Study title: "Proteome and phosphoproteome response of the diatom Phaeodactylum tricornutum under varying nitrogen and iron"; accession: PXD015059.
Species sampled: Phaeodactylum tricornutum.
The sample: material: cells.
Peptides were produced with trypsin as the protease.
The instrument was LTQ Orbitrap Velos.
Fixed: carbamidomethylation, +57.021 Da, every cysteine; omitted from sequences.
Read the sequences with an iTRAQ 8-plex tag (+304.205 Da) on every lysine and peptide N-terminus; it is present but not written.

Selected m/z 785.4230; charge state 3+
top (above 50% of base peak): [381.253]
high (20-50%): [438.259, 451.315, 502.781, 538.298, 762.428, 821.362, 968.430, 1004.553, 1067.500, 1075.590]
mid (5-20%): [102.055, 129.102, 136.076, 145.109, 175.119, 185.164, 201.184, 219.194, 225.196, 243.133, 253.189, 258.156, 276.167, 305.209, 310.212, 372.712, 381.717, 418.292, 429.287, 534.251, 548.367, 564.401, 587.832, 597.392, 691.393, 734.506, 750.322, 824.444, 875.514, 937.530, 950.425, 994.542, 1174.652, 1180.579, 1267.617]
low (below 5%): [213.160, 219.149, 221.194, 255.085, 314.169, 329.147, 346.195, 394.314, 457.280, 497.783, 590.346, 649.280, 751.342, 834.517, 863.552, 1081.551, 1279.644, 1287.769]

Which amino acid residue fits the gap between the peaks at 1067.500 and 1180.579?
A difference of 113.079 is observed; it matches leucine or isoleucine (L/I), residue mass 113.084.

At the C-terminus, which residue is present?
R, arginine.

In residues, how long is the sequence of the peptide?
It has 19 residues.

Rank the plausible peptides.
GLDTALEAVLVFATDEETR - confident

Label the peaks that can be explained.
{"y1": 175.119, "y2": 276.167, "y4": 534.251, "y5": 649.280, "y6": 750.322, "y7": 821.362, "y8": 968.430, "y9": 1067.500, "y10": 1180.579, "y11": 1279.644, "b3": 590.346, "b4": 691.393, "b5": 762.428, "b6": 875.514, "b7": 1004.553, "b8": 1075.590, "b9": 1174.652, "y2-H2O": 258.156, "y8-H2O": 950.425, "VL-CO internal": 185.164, "VL internal": 213.160, "LE internal": 243.133, "ALE internal": 314.169, "Imm-E": 102.055}

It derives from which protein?
Nucleotide-diphospho-sugar transferase domain-containing protein (PTTT1_LOCUS17493, A0A8J9X2J7), residues 295 to 313.

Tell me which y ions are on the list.
y1, y2, y4, y5, y6, y7, y8, y9, y10 and y11.

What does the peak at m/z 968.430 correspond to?
The signal at m/z 968.430 is annotated y8: the last 8 residues (FATDEETR), charge 1+.

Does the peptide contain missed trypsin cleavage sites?
There are none.